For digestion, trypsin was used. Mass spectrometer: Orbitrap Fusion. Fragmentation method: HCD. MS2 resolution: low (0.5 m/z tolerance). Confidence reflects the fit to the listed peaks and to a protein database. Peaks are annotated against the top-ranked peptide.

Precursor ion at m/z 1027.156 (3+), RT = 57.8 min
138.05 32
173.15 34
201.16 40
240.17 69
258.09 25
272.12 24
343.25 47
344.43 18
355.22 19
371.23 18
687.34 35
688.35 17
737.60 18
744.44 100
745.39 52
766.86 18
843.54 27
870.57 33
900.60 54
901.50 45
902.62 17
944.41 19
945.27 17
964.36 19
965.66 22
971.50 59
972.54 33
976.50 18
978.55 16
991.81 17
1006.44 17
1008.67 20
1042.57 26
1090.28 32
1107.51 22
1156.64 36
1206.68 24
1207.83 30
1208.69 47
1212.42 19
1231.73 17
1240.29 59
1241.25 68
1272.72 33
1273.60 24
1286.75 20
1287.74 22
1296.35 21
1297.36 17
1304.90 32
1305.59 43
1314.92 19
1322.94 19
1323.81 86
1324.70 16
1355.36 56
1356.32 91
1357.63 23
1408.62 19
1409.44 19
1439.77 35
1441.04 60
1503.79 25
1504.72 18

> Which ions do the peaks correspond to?
y7 (687.34), y8 +G (744.44), y9 +V (843.54), y10 +G (900.60), y11 +A (971.50), y12 +A (1042.57), y13 +N (1156.64), y16 +M[Oxidation]AE (1503.79), y18++ +HV (870.57), y19++ +F (944.41), y20++ +E (1008.67), y21++ +Y (1090.28), y24++ +GNE (1240.29), y25++ +E (1304.90), y26++ +T (1355.36), b2 +VT (201.16), b3 +G (258.09), b4 +L (371.23), b3-H2O (240.17), a2 (173.15), y7 isotope (688.35), y8 isotope (745.39), y11 isotope (972.54), y16 isotope (1504.72)

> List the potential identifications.
* VTGLTEGNEYEFHVM[Oxidation]AENAAGVGPASGISR (99%)

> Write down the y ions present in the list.
y7, y8, y9, y10, y11, y12, y13, y16, y18, y19, y20, y21, y24, y25 and y26.